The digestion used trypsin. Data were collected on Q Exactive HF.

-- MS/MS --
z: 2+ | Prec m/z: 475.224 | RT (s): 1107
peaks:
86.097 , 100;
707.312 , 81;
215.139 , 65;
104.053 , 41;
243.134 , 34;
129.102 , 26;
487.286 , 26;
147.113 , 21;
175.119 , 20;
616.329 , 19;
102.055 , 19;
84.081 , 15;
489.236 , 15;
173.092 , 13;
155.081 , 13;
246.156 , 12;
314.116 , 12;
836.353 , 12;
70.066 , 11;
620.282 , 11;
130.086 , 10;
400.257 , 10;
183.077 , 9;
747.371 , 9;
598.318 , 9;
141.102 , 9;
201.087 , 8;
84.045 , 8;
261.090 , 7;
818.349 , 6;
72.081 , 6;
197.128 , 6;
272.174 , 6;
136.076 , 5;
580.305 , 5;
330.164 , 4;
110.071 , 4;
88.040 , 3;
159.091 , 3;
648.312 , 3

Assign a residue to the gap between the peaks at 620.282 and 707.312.
A residue mass of 87.032, that of serine (S), matches the observed gap of 87.030.

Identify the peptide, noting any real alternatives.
{"LESMNEAR": "99%"}

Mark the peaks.
E-H2O immonium: 84.05
L/I immonium: 86.10
E immonium: 102.06
M immonium: 104.05
internal-EA-CO: 173.09
y1: 175.12
internal-EA-H2O: 183.08
internal-EA: 201.09
a2: 215.14
b2: 243.13
y2: 246.16
b3: 330.16
y4: 489.24
y5: 620.28
y6: 707.31
y7-H2O: 818.35
y7: 836.35